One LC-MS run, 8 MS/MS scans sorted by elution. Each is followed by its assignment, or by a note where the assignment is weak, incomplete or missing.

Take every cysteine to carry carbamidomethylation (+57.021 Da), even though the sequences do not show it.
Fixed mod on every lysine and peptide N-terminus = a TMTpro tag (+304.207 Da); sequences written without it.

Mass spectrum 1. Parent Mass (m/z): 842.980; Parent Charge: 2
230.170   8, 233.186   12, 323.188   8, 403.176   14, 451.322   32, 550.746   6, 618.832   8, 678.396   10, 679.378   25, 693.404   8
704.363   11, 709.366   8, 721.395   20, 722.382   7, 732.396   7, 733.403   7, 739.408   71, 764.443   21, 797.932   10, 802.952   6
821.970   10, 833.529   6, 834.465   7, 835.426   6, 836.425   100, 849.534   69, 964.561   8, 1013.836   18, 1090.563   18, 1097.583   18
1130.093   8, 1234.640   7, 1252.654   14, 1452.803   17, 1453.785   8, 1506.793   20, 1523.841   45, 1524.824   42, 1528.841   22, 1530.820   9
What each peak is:
- 451.322: y1+
- 849.534: y5+
- 964.561: y6+
- 721.395: b3+
- 836.425: b4+
- 1234.640: b8+
- 693.404: a3+
- 834.465: parent-NH3++
- 403.176: internal MRD
Best match: EMRDGEVIK, 0.25

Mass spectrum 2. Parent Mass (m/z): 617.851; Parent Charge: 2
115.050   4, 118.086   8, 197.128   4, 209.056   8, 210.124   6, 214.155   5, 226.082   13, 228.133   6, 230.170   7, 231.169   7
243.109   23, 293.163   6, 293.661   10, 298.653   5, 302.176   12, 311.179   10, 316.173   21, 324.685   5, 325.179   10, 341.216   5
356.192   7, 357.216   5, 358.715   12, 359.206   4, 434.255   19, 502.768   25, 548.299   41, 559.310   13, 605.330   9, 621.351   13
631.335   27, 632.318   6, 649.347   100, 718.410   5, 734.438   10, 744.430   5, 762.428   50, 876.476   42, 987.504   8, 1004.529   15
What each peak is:
- 118.086: y1+
- 231.169: y2+
- 434.255: b1+
- 548.299: b2+
- 649.347: b3+
- 762.428: b4+
- 876.476: b5+
- 1004.529: b6+
- 341.216: y3-H2O+
- 631.335: b3-H2O+
- 632.318: b3-NH3+
- 987.504: b6-NH3+
- 621.351: a3+
- 734.438: a4+
- 228.133: internal LN
- 243.109: internal NQ
- 356.192: internal LNQ
Best match: ENTLNQLV, 0.99
Modifications: only the fixed ones; From protein: Methylmalonate-semialdehyde/malonate-semialdehyde dehydrogenase [acylating], mitochondrial (ALDH6A1, Q02252); Position in protein: 299-306

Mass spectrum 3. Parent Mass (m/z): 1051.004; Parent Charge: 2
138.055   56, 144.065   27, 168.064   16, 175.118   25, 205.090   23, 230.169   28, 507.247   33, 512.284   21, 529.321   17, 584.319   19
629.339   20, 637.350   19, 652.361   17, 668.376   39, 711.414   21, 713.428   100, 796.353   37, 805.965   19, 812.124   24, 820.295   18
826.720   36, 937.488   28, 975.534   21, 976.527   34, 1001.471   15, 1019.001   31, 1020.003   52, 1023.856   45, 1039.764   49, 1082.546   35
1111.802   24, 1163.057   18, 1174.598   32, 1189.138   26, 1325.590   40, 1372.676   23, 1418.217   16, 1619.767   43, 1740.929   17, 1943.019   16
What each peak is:
- 175.118: y1+
- 713.428: y7+
- 975.534: y9+
- 512.284: y5-NH3+
- 1019.001: parent-CH4SO++
Best match: NLGCDM(+15.99)DFDIAGPSIR, 0.60

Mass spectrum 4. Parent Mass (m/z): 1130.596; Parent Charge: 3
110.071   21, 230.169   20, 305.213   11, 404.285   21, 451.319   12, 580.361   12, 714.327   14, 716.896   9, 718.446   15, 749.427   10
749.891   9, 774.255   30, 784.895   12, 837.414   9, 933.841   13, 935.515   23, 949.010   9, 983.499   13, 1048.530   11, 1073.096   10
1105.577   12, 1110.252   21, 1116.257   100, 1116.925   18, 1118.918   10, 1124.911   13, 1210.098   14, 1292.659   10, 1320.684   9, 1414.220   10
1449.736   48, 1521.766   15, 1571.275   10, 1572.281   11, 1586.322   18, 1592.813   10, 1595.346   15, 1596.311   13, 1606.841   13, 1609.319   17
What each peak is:
- 451.319: y1+
- 580.361: y2+
- 1449.736: y10+
- 837.414: y12++
- 404.285: b1+
- 718.446: b4+
- 784.895: y11-H2O++
- 110.071: immonium H
- 305.213: intact tag
Best match: VNSLGETAERLIQSHPESAEDLQEK selected as M+1, 0.50 or VNSLGETAERLIQ(+0.98)SHPESAEDLQEK, 0.25 or VN(+0.98)SLGETAERLIQSHPESAEDLQEK, 0.05
Deamidation and a 13C precursor both add about 1 Da.

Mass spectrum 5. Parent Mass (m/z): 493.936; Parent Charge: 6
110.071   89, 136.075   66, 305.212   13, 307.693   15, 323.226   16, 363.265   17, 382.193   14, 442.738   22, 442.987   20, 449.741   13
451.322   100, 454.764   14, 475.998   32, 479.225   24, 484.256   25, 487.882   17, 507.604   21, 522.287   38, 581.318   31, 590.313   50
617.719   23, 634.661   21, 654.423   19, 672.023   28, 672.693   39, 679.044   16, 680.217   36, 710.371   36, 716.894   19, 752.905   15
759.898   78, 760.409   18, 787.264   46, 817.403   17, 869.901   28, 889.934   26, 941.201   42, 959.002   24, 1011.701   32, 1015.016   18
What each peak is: nothing assigned
Best match: no peptide assigned

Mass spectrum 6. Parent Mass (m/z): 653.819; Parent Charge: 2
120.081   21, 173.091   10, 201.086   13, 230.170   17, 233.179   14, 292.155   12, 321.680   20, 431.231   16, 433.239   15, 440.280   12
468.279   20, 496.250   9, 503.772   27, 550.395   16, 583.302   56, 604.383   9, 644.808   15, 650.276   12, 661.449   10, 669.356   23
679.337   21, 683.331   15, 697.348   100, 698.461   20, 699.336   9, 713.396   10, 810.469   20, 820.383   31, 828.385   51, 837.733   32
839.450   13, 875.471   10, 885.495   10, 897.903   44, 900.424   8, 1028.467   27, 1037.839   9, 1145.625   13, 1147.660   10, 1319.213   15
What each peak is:
- 468.279: b1+
- 583.302: b2+
- 697.348: b3+
- 828.385: b4+
- 1028.467: b6+
- 679.337: b3-H2O+
- 440.280: a1+
- 669.356: a3+
- 644.808: parent-H2O++
- 173.091: internal AE-CO
- 201.086: internal AE
- 120.081: immonium F
Best match: YDNMAELF, 0.95
Modifications: only the fixed ones; From protein: Vacuolar protein sorting-associated protein 28 homolog (VPS28, Q9UK41); Position in protein: 36-43

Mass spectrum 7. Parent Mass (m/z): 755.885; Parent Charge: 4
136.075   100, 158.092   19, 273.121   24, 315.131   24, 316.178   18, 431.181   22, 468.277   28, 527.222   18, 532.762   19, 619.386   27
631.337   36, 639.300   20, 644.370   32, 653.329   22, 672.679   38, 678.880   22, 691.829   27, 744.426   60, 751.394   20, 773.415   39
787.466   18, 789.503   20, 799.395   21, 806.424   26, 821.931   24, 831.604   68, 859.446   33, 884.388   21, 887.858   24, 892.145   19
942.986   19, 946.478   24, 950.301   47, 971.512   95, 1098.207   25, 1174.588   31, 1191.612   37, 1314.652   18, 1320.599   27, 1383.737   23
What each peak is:
- 644.370: y5+
- 773.415: y6+
- 971.512: y8+
- 468.277: b1+
- 631.337: b2+
- 744.426: b3+
- 859.446: b4+
- 946.478: b5+
- 1174.588: b7+
- 821.931: b12++
- 158.092: y1-NH3+
- 315.131: internal GAAD
- 136.075: immonium Y
Best match: YYLDSLDRIGAADYQ(+0.98)PTEQDILR, 0.85 or YYLDSLDRIGAADYQPTEQDILR selected as M+1, 0.05
Deamidation and a 13C precursor both add about 1 Da.
Modifications: deamidation on Q15; From protein: Guanine nucleotide-binding protein G(o) subunit alpha (GNAO1, P09471); Position in protein: 155-177

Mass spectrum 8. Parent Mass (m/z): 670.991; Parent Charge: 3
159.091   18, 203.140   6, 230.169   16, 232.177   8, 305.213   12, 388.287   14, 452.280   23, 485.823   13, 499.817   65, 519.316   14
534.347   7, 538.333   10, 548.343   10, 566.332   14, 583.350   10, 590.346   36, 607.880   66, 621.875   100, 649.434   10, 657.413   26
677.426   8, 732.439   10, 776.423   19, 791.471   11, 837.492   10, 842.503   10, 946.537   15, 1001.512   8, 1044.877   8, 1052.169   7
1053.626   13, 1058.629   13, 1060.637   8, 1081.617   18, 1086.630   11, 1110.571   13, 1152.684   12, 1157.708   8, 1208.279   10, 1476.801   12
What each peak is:
- 203.140: y2+
- 519.316: b2+
- 590.346: b3+
- 776.423: b4+
- 946.537: b6+
- 159.091: immonium W
Best match: DVAWLGECDQGCLAL, 0.80

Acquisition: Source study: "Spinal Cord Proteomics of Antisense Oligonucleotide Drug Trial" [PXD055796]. Origin (species): Homo sapiens. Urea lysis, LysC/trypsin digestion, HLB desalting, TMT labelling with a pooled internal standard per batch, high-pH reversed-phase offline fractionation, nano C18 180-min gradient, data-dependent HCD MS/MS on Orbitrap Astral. For digestion, trypsin was used. Which instrument and fragmentation? Orbitrap Astral and HCD.